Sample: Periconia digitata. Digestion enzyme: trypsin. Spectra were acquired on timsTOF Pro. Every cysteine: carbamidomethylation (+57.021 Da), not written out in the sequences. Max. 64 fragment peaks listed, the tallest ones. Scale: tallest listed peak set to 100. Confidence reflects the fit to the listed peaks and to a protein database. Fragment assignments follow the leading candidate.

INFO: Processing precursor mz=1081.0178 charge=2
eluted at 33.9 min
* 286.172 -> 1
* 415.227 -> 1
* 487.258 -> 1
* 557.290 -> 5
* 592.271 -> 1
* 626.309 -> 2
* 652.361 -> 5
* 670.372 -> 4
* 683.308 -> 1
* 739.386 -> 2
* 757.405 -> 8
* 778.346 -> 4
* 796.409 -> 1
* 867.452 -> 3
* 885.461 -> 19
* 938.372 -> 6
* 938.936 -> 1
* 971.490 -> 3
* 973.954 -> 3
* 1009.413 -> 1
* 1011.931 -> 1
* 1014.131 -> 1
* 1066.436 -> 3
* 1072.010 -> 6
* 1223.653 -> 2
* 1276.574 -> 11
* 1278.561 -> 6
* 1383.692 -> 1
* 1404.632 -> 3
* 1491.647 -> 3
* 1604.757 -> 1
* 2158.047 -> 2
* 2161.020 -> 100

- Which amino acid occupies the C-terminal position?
  R (arginine).

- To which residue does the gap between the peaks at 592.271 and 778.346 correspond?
  The difference is 186.075, which corresponds to tryptophan (W), residue mass 186.079.

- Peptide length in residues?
  20 amino acid residues.

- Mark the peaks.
  592.271 → y5
778.346 → y6
938.372 → y7
1066.436 → y8
1276.574 → y10
1404.632 → y12
1491.647 → y13
1604.757 → y14
973.954 → y18^2
286.172 → b3
415.227 → b4
557.290 → b6
670.372 → b7
757.405 → b8
885.461 → b10
1223.653 → b13
1383.692 → b14
652.361 → b7-H2O
739.386 → b8-H2O
796.409 → b9-H2O
867.452 → b10-H2O
1072.010 → prec-H2O^2
2161.020 → prec

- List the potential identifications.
  TIAEAALSGAPLQCWDNSTR
Probability correct: 99%
Close rivals: none found

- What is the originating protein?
  ABC transporter domain-containing protein (PDIGIT_LOCUS3732, A0A9W4U8C4), residues 339 to 358.